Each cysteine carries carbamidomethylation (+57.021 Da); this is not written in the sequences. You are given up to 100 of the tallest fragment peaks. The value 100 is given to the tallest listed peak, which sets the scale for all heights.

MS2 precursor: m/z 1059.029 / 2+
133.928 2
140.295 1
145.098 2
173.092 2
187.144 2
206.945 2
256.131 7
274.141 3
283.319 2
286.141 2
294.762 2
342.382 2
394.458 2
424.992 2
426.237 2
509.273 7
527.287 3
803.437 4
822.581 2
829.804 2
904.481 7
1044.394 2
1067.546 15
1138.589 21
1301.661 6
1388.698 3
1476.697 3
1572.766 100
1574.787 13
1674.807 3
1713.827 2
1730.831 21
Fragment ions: 803.437 [y8] | 904.481 [y9 +T] | 1067.546 [y10 +Y] | 1138.589 [y11 +A] | 1301.661 [y12 +Y] | 1388.698 [y13 +S] | 1572.766 [y15 +PS] | 1730.831 [y17 +GT] | 173.092 [b2 +TA] | 274.141 [b3 +T] | 1713.827 [y17-NH3] | 256.131 [b3-H2O] | 426.237 [b5-H2O] | 527.287 [b6-H2O] | 145.098 [a2] | 286.141 [internal TPS]
Sequences that fit:
- TATLGTPSSYAYTSSGNLLGR (confident)
Theoretical neutral mass: 2116.0437 Da | Cleavages seen: 10 of 20 | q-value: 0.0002 | Protein: Septin-7 isoform X1 (LOC113496464, A0A7E5VT68) | Species: Trichoplusia ni

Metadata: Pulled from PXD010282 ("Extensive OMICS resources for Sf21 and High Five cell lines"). The study covers Spodoptera frugiperda and Trichoplusia ni. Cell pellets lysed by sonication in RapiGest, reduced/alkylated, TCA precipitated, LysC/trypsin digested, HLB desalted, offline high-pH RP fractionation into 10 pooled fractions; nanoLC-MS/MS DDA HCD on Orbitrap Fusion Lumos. Sample details: strain: High Five; material: cells; extract: tryptic peptides, high pH reversed-phase prefractionated; method: MaxQuant Andromeda peak list, HCD FTMS. Peptides were generated by digestion with trypsin. Multiply charged fragments may be listed at their singly charged m/z, since the data were charge-deconvoluted.